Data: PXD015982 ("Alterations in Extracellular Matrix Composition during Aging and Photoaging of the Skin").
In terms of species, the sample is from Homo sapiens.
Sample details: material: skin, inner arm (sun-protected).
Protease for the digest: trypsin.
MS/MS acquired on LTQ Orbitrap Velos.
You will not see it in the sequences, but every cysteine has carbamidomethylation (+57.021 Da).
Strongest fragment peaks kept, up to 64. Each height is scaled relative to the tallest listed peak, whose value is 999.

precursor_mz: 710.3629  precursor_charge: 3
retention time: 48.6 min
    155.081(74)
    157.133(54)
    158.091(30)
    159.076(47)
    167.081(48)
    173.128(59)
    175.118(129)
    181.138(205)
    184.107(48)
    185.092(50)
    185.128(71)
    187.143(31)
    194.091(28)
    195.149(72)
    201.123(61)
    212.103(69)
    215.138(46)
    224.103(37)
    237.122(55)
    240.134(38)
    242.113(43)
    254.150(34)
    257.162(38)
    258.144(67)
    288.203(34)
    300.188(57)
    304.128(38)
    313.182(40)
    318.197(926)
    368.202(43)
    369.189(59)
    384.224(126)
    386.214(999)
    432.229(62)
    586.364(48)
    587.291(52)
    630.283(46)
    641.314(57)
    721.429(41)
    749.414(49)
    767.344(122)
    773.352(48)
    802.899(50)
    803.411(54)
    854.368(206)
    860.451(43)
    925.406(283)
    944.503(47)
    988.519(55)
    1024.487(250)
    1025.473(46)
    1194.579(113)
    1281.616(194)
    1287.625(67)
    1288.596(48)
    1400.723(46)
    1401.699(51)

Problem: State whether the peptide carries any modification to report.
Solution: No, none to report.

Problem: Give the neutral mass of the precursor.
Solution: 2128.067 Da [(m/z − 1.00728) × 3].

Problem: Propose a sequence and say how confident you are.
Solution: LAQTYGTLSGLVASHEDPNR [90%]

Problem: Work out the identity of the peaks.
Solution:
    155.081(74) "none"
    157.133(54) "a2"
    158.091(30) "y1-NH3"
    159.076(47) "internal GT"
    167.081(48) "none"
    173.128(59) "internal LS-CO"
    175.118(129) "y1"
    181.138(205) "none"
    184.107(48) "internal PN-CO"
    185.092(50) "none"
    185.128(71) "b2"
    187.143(31) "internal TL-CO"
    194.091(28) "none"
    195.149(72) "none"
    201.123(61) "internal LS"
    212.103(69) "internal PN"
    215.138(46) "internal TL"
    224.103(37) "none"
    237.122(55) "none"
    240.134(38) "internal LSG-H2O"
    242.113(43) "none"
    254.150(34) "none"
    257.162(38) "none"
    258.144(67) "internal LSG"
    288.203(34) "none"
    300.188(57) "none"
    304.128(38) "none"
    313.182(40) "b3"
    318.197(926) "none"
    368.202(43) "y3-H2O"
    369.189(59) "y3-NH3"
    384.224(126) "none"
    386.214(999) "y3"
    432.229(62) "none"
    586.364(48) "none"
    587.291(52) "none"
    630.283(46) "y5"
    641.314(57) "y12^2"
    721.429(41) "none"
    749.414(49) "none"
    767.344(122) "y6"
    773.352(48) "none"
    802.899(50) "none"
    803.411(54) "none"
    854.368(206) "y7"
    860.451(43) "none"
    925.406(283) "y8"
    944.503(47) "none"
    988.519(55) "none"
    1024.487(250) "y9"
    1025.473(46) "none"
    1194.579(113) "y11"
    1281.616(194) "y12"
    1287.625(67) "none"
    1288.596(48) "none"
    1400.723(46) "none"
    1401.699(51) "none"